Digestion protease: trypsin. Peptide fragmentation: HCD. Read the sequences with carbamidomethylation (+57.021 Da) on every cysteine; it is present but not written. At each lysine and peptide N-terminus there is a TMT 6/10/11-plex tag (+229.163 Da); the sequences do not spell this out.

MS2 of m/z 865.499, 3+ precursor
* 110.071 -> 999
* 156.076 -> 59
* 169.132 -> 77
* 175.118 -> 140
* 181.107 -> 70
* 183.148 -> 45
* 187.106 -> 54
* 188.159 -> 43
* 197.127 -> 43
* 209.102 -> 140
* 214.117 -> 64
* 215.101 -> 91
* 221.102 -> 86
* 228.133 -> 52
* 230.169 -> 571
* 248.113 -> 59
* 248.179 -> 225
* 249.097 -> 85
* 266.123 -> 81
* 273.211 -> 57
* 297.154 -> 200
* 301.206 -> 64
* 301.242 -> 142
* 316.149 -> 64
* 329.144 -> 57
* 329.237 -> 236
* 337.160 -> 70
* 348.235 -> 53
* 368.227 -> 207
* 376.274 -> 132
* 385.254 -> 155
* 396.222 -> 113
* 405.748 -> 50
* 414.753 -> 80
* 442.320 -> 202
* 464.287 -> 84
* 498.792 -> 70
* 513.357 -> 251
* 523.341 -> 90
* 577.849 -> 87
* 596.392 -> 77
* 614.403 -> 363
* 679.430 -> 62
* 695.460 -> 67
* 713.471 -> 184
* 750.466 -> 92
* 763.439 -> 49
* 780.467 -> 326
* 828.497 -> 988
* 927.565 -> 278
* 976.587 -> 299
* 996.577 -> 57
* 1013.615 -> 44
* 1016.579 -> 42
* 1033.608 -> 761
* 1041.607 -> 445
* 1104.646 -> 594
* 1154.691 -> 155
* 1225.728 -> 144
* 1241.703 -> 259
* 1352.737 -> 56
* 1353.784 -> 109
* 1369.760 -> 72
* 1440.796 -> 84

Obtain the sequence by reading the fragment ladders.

The precursor m/z of 865.499 at charge 3+ translates to a neutral mass of 2593.475 Da.

y ladder from the C-terminus, baseline water + proton = 19.018:
y1 175.118: +156.100 = R
y3 385.254: +210.136 = possibly L/I + P
y(n) 780.467: +395.213 = an open gap
y(n) 976.587: +196.120 = possibly P + V
y(n) 1033.608: +57.021 = G
y(n) 1104.646: +71.038 = A
y(n) 1241.703: +137.057 = H
y(n) 1369.760: +128.057 = Q
y(n) 1440.796: +71.036 = A
Beyond the last y ion, up to the whole peptide (MH+): 1153.69 = an open gap

We read the b series from the N-terminus, starting from a proton (1.007):
b1 329.237: +328.230 = V with the terminal +229.16
b2 442.320: +113.083 = L/I
b3 513.357: +71.037 = A
b4 614.403: +101.046 = T
b5 713.471: +99.068 = V
b6 828.497: +115.026 = D
b7 927.565: +99.068 = V
b8 1041.607: +114.042 = N
b9 1154.691: +113.084 = L/I
b10 1225.728: +71.037 = A
b11 1353.784: +128.056 = Q

Partial sequence: VLATVDVNLAQHAG{196.120}{395.213}{210.136}R. L is written for L/I.

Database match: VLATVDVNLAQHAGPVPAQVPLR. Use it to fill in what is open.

- PV: calculated 196.121, observed 196.120
- PAQV: calculated 395.217, observed 395.213
- PL: calculated 210.137, observed 210.136
Calculated mass 2593.491 Da; observed 2593.475 Da.

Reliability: 99%
Annotation: 175.118 y1; 385.254 y3; 780.467 y7; 976.587 y9; 1033.608 y10; 1104.646 y11; 1241.703 y12; 1369.760 y13; 1440.796 y14; 329.237 b1; 442.320 b2; 513.357 b3; 614.403 b4; 713.471 b5; 828.497 b6; 927.565 b7; 1041.607 b8; 1154.691 b9; 1225.728 b10; 1353.784 b11; 368.227 y3-NH3; 763.439 y7-NH3; 1016.579 y10-NH3; 1352.737 y13-NH3; 596.392 b4-H2O; 695.460 b5-H2O; 301.242 a1; 1013.615 a8; 169.132 internal PV-CO; 181.107 internal HA-CO; 187.106 internal VD-CO; 197.127 internal PV; 209.102 internal HA; 214.117 internal VN; 215.101 internal VD; 228.133 internal NL; 266.123 internal QH; 297.154 internal PAQ; 316.149 internal TVD; 329.144 internal DVN; 337.160 internal AQH; 396.222 internal VPAQ; 110.071 imm. H; 230.169 tag ion